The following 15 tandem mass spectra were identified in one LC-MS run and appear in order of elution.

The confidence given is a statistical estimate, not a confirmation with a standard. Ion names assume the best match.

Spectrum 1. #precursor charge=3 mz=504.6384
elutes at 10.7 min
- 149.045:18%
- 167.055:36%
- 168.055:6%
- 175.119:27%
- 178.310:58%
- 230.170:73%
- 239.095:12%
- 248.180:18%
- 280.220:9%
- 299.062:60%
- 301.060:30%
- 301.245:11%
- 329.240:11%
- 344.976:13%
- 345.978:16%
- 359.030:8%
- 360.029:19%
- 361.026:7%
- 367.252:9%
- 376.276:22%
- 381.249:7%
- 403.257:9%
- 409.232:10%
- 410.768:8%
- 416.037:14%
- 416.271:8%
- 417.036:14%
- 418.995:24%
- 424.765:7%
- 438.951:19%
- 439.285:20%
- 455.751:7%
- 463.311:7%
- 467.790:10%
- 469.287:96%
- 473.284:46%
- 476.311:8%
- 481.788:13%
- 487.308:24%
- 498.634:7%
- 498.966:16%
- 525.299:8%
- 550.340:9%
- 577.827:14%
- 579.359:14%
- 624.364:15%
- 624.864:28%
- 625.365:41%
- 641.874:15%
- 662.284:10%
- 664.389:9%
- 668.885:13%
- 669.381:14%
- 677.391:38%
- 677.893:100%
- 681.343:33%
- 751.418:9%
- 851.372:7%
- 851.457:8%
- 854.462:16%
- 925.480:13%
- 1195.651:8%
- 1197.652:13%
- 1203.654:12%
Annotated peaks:
- 376.276: y1
- 463.311: y2
- 550.340: y3
- 664.389: y4
- 751.418: y5
- 925.480: y7
- 381.249: b3^2+
- 424.765: b4^2+
- 481.788: b5^2+
- 525.299: b6^2+
- 498.634: prec-18^3+
- 498.966: prec-17^3+
- 230.170: tag ion
Top hit: [+229.1629]-K[+229.1629]SSSNSSK[+229.1629] (90%)
Backbone bonds with an ion: 6 of 7 | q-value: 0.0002 | Order not fixed by the main ion series: none

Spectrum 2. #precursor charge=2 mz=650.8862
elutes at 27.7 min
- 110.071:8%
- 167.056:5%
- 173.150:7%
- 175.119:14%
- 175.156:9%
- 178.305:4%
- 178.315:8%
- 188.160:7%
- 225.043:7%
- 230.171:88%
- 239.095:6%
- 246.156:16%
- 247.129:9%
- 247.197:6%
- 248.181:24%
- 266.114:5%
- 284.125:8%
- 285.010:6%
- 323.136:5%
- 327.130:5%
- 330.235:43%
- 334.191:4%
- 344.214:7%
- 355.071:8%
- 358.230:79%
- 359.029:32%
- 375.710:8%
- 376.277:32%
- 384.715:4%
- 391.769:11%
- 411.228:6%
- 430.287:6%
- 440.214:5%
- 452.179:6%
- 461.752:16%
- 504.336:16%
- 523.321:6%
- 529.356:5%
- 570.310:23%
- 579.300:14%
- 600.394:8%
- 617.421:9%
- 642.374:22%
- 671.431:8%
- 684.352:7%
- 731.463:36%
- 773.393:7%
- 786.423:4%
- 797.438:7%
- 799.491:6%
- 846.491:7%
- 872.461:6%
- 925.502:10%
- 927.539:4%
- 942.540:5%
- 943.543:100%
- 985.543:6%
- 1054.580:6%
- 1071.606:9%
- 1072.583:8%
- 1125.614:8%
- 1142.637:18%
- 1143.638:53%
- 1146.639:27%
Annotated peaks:
- 376.277: y1
- 504.336: y2
- 617.421: y3
- 731.463: y4
- 846.491: y5
- 943.543: y6
- 358.230: b1
- 570.310: b3
- 684.352: b4
- 797.438: b5
- 925.502: b6
- 600.394: y3-17
- 330.235: a1
- 642.374: prec-17^2+
- 327.130: int. PDN
- 440.214: int. PDNL
- 230.171: tag ion
Top hit: [+229.1629]-QPDNLQK[+229.1629] (99%)
Backbone bonds with an ion: 6 of 6 | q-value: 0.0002 | Order not fixed by the main ion series: none

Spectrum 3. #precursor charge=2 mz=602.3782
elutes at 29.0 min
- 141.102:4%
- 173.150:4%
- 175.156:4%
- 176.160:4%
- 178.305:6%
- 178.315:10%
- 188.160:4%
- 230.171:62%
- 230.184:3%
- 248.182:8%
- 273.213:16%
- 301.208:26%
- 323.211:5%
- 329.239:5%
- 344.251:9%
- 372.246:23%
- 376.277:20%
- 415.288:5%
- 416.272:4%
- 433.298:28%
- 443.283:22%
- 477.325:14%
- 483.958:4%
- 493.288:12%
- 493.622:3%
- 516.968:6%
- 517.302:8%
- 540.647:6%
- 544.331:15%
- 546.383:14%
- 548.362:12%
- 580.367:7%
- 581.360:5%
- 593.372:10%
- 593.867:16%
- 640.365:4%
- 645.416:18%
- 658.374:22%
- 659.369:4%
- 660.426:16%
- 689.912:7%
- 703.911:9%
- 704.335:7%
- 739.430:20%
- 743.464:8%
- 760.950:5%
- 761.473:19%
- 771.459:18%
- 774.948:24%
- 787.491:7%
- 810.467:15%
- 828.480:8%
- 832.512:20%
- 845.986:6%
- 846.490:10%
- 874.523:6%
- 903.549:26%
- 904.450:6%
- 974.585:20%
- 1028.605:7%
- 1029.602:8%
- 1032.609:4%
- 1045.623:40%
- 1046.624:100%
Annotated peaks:
- 376.277: y1
- 433.298: y2
- 546.383: y3
- 660.426: y4
- 761.473: y5
- 832.512: y6
- 903.549: y7
- 301.208: b1
- 372.246: b2
- 443.283: b3
- 544.331: b4
- 658.374: b5
- 771.459: b6
- 828.480: b7
- 416.272: y2-17
- 743.464: y5-18
- 640.365: b5-18
- 810.467: b7-18
- 273.213: a1
- 344.251: a2
- 415.288: a3
- 593.372: prec-18^2+
- 593.867: prec-17^2+
- 230.171: tag ion
Top hit: [+229.1629]-AAATNLGK[+229.1629] (99%)
Backbone bonds with an ion: 7 of 7 | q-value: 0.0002 | Order not fixed by the main ion series: none

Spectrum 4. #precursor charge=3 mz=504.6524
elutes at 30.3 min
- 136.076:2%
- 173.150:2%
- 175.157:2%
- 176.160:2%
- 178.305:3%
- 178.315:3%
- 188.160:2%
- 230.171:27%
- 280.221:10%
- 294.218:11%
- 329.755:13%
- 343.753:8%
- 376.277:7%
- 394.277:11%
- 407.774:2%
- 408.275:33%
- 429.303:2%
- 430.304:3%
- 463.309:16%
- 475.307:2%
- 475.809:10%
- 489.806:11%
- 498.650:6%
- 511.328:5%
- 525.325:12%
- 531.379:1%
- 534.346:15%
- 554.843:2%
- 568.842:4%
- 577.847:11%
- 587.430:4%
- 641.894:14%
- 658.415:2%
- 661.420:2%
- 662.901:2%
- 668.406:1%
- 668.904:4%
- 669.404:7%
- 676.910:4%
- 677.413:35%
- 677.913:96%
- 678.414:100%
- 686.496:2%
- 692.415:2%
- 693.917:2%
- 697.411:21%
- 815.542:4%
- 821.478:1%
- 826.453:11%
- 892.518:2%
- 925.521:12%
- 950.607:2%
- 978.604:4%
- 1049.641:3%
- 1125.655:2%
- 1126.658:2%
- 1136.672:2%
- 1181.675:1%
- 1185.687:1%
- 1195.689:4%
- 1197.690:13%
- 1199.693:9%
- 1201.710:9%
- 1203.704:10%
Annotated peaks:
- 376.277: y1
- 463.309: y2
- 534.346: y3
- 697.411: y4
- 826.453: y5
- 925.521: y6
- 587.430: b1
- 294.218: b1^2+
- 686.496: b2
- 343.753: b2^2+
- 815.542: b3
- 408.275: b3^2+
- 978.604: b4
- 489.806: b4^2+
- 1049.641: b5
- 525.325: b5^2+
- 1136.672: b6
- 568.842: b6^2+
- 950.607: a4
- 498.650: prec-18^3+
- 136.076: Y immonium
- 230.171: tag ion
Top hit: [+229.1629]-K[+229.1629]VEYASK[+229.1629] (99%)
Backbone bonds with an ion: 6 of 6 | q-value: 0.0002 | Order not fixed by the main ion series: none

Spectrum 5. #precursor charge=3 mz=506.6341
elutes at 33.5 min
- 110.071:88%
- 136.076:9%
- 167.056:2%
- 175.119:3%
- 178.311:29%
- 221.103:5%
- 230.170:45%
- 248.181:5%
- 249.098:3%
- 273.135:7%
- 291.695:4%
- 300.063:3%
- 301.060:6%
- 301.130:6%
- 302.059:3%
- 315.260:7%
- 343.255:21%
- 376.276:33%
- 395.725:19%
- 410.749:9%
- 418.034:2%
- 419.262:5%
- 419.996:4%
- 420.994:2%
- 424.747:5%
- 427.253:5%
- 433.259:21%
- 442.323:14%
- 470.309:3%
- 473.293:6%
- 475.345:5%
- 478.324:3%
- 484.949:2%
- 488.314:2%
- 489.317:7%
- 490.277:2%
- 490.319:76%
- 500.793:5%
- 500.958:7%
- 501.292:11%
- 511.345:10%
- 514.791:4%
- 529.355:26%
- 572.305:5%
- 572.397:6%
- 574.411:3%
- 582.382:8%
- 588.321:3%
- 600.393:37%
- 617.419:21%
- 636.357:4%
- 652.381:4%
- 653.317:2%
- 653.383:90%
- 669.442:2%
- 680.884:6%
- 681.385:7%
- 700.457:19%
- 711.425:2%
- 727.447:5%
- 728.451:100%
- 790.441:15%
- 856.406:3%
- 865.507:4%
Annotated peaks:
- 376.276: y1
- 490.319: y2
- 653.383: y3
- 790.441: y4
- 395.725: y4^2+
- 588.321: y8^2+
- 343.255: b1
- 442.323: b2
- 529.355: b3
- 600.393: b4
- 728.451: b5
- 865.507: b6
- 433.259: b6^2+
- 514.791: b7^2+
- 473.293: y2-17
- 636.357: y3-17
- 511.345: b3-18
- 582.382: b4-18
- 711.425: b5-17
- 424.747: b6-17^2+
- 315.260: a1
- 572.397: a4
- 700.457: a5
- 500.958: prec-17^3+
- 273.135: int. HY-28
- 301.130: int. HY
- 110.071: H immonium
- 136.076: Y immonium
- 230.170: tag ion
- 501.292: prec-17^3+ isotope
Top hit: [+229.1629]-LVSAQHYNK[+229.1629] (99%)
Backbone bonds with an ion: 8 of 8 | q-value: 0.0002 | Order not fixed by the main ion series: none

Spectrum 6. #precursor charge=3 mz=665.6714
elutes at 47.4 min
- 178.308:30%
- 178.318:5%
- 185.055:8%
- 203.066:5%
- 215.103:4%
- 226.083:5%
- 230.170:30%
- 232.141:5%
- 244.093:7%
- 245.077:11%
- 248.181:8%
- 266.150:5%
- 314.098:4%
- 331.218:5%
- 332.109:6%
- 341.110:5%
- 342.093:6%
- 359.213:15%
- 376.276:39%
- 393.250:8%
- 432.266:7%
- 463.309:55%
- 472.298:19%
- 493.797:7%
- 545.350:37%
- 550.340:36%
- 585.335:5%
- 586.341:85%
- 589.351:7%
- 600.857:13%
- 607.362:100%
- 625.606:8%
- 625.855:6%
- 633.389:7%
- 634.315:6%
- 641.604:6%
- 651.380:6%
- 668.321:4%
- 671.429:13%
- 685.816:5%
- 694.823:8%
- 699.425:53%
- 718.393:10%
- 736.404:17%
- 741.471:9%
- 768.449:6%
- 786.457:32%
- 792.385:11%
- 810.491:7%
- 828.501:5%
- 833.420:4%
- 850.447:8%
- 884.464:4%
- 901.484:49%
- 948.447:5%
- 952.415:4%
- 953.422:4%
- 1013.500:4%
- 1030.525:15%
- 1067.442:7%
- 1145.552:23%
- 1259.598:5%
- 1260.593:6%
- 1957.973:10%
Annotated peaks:
- 376.276: y1
- 463.309: y2
- 550.340: y3
- 607.362: y4
- 736.404: y5
- 850.447: y6
- 359.213: b1
- 472.298: b2
- 586.341: b3
- 699.425: b4
- 786.457: b5
- 901.484: b6
- 1030.525: b7
- 1145.552: b8
- 1259.598: b9
- 589.351: y4-18
- 718.393: y5-18
- 833.420: y6-17
- 948.447: y7-17
- 768.449: b5-18
- 884.464: b6-17
- 1013.500: b7-17
- 331.218: a1
- 671.429: a4
- 185.055: int. SD-18
- 203.066: int. SD
- 226.083: int. NE-18
- 244.093: int. NE
- 245.077: int. DE
- 314.098: int. SDE-18
- 332.109: int. SDE
- 230.170: tag ion
- 1260.593: b9 isotope
Top hit: [+229.1629]-ELNISDEDNEGSSK[+229.1629] (99%)
Backbone bonds with an ion: 13 of 13 | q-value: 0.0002 | Order not fixed by the main ion series: none

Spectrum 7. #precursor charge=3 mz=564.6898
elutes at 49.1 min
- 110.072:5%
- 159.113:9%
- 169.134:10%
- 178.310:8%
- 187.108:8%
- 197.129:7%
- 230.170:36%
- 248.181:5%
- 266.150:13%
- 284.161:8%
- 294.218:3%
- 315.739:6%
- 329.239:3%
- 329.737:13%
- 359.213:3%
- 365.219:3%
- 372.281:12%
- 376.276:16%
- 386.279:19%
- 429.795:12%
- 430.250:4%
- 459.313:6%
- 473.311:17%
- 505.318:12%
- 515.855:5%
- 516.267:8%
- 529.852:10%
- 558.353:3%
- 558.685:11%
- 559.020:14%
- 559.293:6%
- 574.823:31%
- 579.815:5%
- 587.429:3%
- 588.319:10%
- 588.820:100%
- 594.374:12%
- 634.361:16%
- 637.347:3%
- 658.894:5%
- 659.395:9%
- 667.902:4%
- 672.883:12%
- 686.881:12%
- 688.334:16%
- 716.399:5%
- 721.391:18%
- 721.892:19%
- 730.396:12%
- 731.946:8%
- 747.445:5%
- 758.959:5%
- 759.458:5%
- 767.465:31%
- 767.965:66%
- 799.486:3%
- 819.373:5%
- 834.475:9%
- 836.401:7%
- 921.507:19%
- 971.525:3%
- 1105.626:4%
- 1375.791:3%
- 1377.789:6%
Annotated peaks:
- 376.276: y1
- 505.318: y2
- 634.361: y3
- 747.445: y4
- 834.475: y5
- 921.507: y6
- 1105.626: y8
- 587.429: b1
- 294.218: b1^2+
- 329.737: b2^2+
- 386.279: b3^2+
- 429.795: b4^2+
- 473.311: b5^2+
- 529.852: b6^2+
- 594.374: b7^2+
- 658.894: b8^2+
- 365.219: y4-18^2+
- 558.685: prec-18^3+
- 230.170: tag ion
- 559.020: prec-18^3+ isotope
- 659.395: b8^2+ isotope
Top hit: [+229.1629]-K[+229.1629]AISSLEEK[+229.1629] (99%)
Backbone bonds with an ion: 8 of 8 | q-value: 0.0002 | Order not fixed by the main ion series: none
Probably mixed in: [+229.1629]-EAEEMK[+229.1629]PVSVD [z=3] - b2 430.250, y5 516.267, b3 559.293, b4 688.334, b5 819.373

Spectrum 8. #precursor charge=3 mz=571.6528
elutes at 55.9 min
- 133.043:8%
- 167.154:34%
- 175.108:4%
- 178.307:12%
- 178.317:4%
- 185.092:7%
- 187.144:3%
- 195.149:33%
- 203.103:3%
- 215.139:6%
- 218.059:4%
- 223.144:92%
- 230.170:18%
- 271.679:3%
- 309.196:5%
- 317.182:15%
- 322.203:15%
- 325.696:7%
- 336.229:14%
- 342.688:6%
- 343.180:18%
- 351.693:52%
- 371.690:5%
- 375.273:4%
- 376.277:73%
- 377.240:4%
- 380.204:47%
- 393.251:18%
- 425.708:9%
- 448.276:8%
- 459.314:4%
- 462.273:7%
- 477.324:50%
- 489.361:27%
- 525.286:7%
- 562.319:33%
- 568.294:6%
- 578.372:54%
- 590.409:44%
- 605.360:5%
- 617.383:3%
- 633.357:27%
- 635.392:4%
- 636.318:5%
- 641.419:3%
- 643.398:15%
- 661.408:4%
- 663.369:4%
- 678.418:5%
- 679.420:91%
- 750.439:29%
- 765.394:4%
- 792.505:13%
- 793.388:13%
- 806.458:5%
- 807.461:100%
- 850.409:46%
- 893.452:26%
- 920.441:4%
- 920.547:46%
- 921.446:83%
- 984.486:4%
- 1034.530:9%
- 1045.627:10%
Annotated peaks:
- 376.277: y1
- 477.324: y2
- 578.372: y3
- 679.420: y4
- 792.505: y5
- 377.240: b1
- 448.276: b2
- 562.319: b3
- 633.357: b4
- 793.388: b5
- 850.409: b6
- 921.446: b7
- 1034.530: b8
- 459.314: y2-18
- 661.408: y4-18
- 605.360: a4
- 765.394: a5
- 893.452: a7
- 175.108: int. TT-28
- 185.092: int. TT-18
- 187.144: int. IT-28
- 203.103: int. TT
- 215.139: int. IT
- 218.059: int. C[+57.0215]G
- 133.043: C(cam) immonium
- 230.170: tag ion
Top hit: [+229.1629]-FANAC[+57.0215]GAITTTK[+229.1629] (99%)
Backbone bonds with an ion: 11 of 11 | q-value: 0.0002 | Order not fixed by the main ion series: none

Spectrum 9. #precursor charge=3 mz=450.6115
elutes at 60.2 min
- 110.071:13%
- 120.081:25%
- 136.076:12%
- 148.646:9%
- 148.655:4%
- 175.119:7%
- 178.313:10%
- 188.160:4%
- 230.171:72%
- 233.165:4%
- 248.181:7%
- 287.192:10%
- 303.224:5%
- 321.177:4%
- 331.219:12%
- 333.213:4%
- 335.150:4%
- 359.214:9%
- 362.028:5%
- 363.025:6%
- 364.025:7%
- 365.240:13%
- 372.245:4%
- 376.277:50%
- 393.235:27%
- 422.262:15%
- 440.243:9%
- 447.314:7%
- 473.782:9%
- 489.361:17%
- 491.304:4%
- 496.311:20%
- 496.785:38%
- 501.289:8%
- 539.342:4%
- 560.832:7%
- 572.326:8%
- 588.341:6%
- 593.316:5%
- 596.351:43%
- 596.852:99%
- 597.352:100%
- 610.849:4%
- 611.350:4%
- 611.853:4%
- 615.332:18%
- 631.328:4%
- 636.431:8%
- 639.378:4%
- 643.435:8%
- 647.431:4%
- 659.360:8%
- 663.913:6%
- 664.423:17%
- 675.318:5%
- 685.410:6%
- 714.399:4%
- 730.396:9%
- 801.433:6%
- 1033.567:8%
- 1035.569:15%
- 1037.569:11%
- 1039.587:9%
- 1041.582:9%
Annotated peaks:
- 376.277: y1
- 489.361: y2
- 636.431: y3
- 372.245: b2
- 501.289: b3
- 615.332: b4
- 714.399: b5
- 120.081: F immonium
- 230.171: tag ion
Top hit: [+229.1629]-AAENVFIK[+229.1629] (99%)
Backbone bonds with an ion: 6 of 7 | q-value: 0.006 | Order not fixed by the main ion series: A1-A2

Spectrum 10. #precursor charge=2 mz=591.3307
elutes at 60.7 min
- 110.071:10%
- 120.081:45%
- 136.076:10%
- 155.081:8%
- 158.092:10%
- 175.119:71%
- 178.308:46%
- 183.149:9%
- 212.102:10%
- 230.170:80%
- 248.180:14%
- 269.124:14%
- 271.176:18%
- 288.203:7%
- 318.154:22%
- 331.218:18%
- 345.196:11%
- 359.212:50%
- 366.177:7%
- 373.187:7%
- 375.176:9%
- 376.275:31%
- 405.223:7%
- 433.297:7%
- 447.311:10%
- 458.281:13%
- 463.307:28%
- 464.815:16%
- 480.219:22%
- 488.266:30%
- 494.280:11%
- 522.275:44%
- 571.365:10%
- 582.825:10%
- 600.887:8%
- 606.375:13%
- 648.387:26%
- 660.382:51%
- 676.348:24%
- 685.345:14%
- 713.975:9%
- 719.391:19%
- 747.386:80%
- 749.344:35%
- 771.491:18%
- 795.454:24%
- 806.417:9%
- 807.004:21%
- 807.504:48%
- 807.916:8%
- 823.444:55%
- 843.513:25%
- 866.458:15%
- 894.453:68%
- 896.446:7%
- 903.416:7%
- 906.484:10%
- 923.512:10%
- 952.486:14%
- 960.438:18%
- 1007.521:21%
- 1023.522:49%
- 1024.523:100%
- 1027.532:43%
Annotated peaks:
- 175.119: y1
- 288.203: y2
- 660.382: y6
- 823.444: y7
- 359.212: b1
- 522.275: b2
- 676.348: b4
- 747.386: b5
- 894.453: b6
- 158.092: y1-17
- 271.176: y2-17
- 806.417: y7-17
- 331.218: a1
- 494.280: a2
- 719.391: a5
- 866.458: a6
- 373.187: int. PGAF
- 120.081: F immonium
- 136.076: Y immonium
- 230.170: tag ion
Top hit: [+229.1629]-EYPGAFIR (99%)
Backbone bonds with an ion: 6 of 7 | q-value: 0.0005 | Order not fixed by the main ion series: P3-G4

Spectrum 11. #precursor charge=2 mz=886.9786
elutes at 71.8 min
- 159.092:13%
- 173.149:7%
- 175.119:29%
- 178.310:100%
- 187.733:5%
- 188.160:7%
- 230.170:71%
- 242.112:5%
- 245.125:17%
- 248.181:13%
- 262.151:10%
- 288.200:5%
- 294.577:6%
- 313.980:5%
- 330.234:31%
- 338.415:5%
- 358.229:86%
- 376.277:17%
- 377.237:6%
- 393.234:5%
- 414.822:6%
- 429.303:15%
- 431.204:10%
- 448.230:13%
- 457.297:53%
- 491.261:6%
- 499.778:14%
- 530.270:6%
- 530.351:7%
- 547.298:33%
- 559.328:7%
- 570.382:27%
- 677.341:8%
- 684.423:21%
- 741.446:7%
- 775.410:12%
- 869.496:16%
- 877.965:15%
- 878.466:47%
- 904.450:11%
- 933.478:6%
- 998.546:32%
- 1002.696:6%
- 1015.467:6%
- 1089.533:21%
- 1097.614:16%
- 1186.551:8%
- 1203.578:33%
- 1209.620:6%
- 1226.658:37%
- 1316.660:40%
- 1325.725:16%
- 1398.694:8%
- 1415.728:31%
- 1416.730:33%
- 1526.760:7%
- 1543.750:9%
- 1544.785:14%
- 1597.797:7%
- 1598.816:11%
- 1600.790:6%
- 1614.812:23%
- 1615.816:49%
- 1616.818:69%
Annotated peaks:
- 175.119: y1
- 262.151: y2
- 448.230: y3
- 547.298: y4
- 775.410: y6
- 904.450: y7
- 1089.533: y9
- 1203.578: y10
- 1316.660: y11
- 1415.728: y12
- 358.229: b1
- 457.297: b2
- 570.382: b3
- 684.423: b4
- 741.446: b5
- 998.546: b7
- 1097.614: b8
- 1226.658: b9
- 1325.725: b10
- 245.125: y2-17
- 431.204: y3-17
- 530.270: y4-17
- 1186.551: y10-17
- 1398.694: y12-17
- 330.234: a1
- 429.303: a2
- 877.965: prec-18^2+
- 878.466: prec-17^2+
- 159.092: W immonium
- 230.170: tag ion
- 1416.730: y12 isotope
Top hit: [+229.1629]-QVLNGQEVEVWSR (99%)
Backbone bonds with an ion: 12 of 12 | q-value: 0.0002 | Order not fixed by the main ion series: none

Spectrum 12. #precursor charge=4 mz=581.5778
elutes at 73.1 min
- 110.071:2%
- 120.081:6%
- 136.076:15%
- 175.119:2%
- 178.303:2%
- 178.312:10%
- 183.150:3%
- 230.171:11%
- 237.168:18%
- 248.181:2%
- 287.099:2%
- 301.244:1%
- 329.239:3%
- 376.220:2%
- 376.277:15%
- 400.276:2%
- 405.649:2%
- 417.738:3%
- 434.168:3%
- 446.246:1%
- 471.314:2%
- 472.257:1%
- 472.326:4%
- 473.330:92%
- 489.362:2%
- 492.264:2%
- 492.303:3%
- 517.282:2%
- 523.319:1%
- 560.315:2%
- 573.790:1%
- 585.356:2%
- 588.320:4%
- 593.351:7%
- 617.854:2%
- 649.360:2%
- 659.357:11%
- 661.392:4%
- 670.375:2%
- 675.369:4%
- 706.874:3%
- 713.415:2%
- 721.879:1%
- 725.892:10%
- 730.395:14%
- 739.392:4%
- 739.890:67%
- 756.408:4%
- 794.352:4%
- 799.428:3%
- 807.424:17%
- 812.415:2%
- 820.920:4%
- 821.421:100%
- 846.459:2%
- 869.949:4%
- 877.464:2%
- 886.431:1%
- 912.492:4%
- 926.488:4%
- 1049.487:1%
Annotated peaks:
- 376.277: y1
- 489.362: y2
- 649.360: y8^2+
- 706.874: y9^2+
- 756.408: y10^2+
- 400.276: b2
- 471.314: b3
- 585.356: b4
- 713.415: b5
- 136.076: Y immonium
- 230.171: tag ion
Top hit: [+229.1629]-AVANQVVDNYYRPDLK[+229.1629] (90%)
Backbone bonds with an ion: 9 of 15 | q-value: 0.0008 | Order not fixed by the main ion series: A1-V2, N9-D14

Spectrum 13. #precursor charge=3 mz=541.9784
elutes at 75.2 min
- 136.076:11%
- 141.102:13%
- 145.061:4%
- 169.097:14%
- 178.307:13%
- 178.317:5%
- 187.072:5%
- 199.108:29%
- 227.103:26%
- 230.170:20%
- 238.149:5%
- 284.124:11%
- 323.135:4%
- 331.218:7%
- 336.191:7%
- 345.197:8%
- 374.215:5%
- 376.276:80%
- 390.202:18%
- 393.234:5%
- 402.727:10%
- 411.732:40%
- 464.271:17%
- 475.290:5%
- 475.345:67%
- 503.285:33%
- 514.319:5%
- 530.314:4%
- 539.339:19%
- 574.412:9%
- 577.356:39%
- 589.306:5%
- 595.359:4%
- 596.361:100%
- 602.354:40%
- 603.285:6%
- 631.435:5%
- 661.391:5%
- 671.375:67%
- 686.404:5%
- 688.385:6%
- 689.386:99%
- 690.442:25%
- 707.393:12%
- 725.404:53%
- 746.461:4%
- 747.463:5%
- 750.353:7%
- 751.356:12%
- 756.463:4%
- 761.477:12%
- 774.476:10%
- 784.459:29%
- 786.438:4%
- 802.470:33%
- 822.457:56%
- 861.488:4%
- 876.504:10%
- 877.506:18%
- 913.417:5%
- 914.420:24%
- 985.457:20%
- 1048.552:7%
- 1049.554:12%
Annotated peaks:
- 376.276: y1
- 539.339: y2
- 596.361: y3
- 725.404: y4
- 822.457: y5
- 411.732: y5^2+
- 390.202: b1
- 503.285: b2
- 602.354: b3
- 689.386: b4
- 802.470: b5
- 707.393: y4-18
- 402.727: y5-18^2+
- 671.375: b4-18
- 784.459: b5-18
- 475.290: a2
- 661.391: a4
- 774.476: a5
- 187.072: int. EG
- 199.108: int. PE-28
- 227.103: int. PE
- 284.124: int. PEG
- 136.076: Y immonium
- 230.170: tag ion
Top hit: [+229.1629]-C[+57.0215]LVSLPEGYK[+229.1629] (99%)
Backbone bonds with an ion: 9 of 9 | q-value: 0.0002 | Order not fixed by the main ion series: none
Probably mixed in: [+229.1629]-YAILADDGVVK[+229.1629] [z=3] - b2 464.271, y2 475.345, y3 574.412, b3 577.356, y4 631.435, b4 690.442, y5 746.461, b5 761.477, y6 861.488, b6 876.504, b8 1048.552

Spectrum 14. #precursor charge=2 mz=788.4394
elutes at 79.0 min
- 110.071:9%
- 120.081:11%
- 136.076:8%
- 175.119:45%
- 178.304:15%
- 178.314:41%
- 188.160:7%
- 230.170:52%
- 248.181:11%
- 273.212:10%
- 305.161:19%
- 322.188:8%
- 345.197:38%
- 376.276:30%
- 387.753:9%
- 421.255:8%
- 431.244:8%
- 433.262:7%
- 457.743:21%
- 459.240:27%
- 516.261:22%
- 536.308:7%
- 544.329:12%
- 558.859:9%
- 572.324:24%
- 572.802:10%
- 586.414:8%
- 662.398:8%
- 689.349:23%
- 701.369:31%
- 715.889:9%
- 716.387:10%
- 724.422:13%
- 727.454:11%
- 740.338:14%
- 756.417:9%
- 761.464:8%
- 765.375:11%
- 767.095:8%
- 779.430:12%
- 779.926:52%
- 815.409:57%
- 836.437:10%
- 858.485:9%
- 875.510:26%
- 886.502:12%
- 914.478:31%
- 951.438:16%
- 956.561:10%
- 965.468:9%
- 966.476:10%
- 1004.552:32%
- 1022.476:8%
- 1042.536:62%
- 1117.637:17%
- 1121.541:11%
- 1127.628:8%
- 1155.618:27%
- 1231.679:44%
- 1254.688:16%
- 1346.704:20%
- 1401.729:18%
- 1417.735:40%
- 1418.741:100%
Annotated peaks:
- 175.119: y1
- 322.188: y2
- 421.255: y3
- 662.398: y5
- 761.464: y6
- 875.510: y7
- 1004.552: y8
- 1117.637: y9
- 1231.679: y10
- 345.197: b1
- 459.240: b2
- 572.324: b3
- 701.369: b4
- 815.409: b5
- 914.478: b6
- 1042.536: b7
- 1155.618: b8
- 1254.688: b9
- 305.161: y2-17
- 858.485: y7-17
- 431.244: a2
- 544.329: a3
- 1127.628: a8
- 779.430: prec-18^2+
- 779.926: prec-17^2+
- 120.081: F immonium
- 230.170: tag ion
Top hit: [+229.1629]-DNIENVQIVFR (99%)
Backbone bonds with an ion: 10 of 10 | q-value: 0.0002 | Order not fixed by the main ion series: none

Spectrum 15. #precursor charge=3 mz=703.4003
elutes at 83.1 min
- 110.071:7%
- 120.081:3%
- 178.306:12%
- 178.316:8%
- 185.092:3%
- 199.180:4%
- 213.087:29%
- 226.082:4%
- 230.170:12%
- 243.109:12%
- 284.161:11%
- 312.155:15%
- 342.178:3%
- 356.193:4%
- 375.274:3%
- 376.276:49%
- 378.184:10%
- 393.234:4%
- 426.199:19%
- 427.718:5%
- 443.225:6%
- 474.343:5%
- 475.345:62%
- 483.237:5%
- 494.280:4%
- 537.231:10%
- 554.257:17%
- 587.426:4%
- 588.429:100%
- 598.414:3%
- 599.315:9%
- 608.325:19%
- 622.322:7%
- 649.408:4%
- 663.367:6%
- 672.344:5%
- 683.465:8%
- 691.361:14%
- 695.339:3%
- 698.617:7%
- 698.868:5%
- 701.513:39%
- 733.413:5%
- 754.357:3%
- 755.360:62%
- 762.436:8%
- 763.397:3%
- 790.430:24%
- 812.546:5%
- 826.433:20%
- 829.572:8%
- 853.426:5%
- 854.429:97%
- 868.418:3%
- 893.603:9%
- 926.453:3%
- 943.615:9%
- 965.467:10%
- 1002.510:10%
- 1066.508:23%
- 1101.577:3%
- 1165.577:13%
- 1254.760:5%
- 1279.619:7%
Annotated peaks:
- 376.276: y1
- 475.345: y2
- 588.429: y3
- 701.513: y4
- 829.572: y5
- 943.615: y6
- 1254.760: y9
- 393.234: b1
- 494.280: b2
- 608.325: b4
- 755.360: b5
- 854.429: b6
- 1066.508: b8
- 1165.577: b9
- 1279.619: b10
- 812.546: y5-17
- 691.361: b5-64
- 790.430: b6-64
- 1002.510: b8-64
- 1101.577: b9-64
- 826.433: a6
- 185.092: int. PD-28
- 213.087: int. PD
- 243.109: int. NQ
- 312.155: int. VPD
- 342.178: int. VNQ
- 356.193: int. NQI
- 426.199: int. PDVN
- 554.257: int. PDVNQ
- 230.170: tag ion
Top hit: [+229.1629]-YTGGM[+15.9949]VPDVNQIIVK[+229.1629] (99%)
Backbone bonds with an ion: 12 of 14 | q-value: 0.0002 | Order not fixed by the main ion series: P7-D8

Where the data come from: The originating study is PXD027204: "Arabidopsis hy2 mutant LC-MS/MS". Species: Arabidopsis thaliana. Sample details: strain: Col-4; material: seedlings; genotype: wild type; medium: half-strength Murashige and Skoog, 1% sucrose, agar; fraction: 5. Digested with trypsin. Recorded with HCD fragmentation (instrument: Orbitrap Fusion Lumos).